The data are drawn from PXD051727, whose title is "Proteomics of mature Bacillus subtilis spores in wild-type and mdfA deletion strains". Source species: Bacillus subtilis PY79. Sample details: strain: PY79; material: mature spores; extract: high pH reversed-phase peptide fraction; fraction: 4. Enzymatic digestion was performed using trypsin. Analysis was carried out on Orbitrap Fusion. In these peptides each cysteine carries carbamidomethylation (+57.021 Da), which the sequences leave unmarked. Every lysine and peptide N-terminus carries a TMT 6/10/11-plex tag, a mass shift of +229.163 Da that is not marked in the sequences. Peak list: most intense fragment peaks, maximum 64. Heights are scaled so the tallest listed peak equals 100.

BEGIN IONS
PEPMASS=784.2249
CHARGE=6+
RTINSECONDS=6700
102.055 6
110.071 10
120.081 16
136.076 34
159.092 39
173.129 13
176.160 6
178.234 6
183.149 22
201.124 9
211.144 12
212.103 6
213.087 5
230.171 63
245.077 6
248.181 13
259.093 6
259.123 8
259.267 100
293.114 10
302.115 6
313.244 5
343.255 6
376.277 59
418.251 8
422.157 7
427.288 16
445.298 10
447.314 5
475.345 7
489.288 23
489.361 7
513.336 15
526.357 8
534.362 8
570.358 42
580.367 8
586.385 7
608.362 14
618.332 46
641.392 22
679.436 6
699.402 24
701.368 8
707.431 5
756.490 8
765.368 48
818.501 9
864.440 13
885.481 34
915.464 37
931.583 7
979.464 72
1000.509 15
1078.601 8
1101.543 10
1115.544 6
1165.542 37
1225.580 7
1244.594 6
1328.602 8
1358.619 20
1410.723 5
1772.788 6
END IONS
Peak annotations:
ion	m/z
y1 +K	376.277
y2 +H	513.336
y3 +G	570.358
y4 +E	699.402
y5 +W	885.481
y6 +D	1000.509
y9 +DEN	1358.619
y13	1772.788
b2 +TS	418.251
b3 +A	489.288
b4 +E	618.332
b5 +M(+15.99)	765.368
b6 +V	864.440
y8-H2O	1225.580
b5-CH4SO	701.368
int(YEE)	422.157
int(SKY)	608.362
int(VSKY)	707.431
immonium E	102.055
immonium H	110.071
immonium Y	136.076
immonium W	159.092
cleaved tag	230.171
ID: TSAEM(+15.99)VNWYEELVSKYPIISIEDGLDENDWEGHK, probability 90%
Chemical formula: C202[13C]12H322N45[15N]3O68S
Calculated monoisotopic mass: 4699.3248 Da
Mass error: -4.1 ppm
Bond coverage: 13 of 33
Organism: Bacillus subtilis
Precursor neutral mass: 4699.306 Da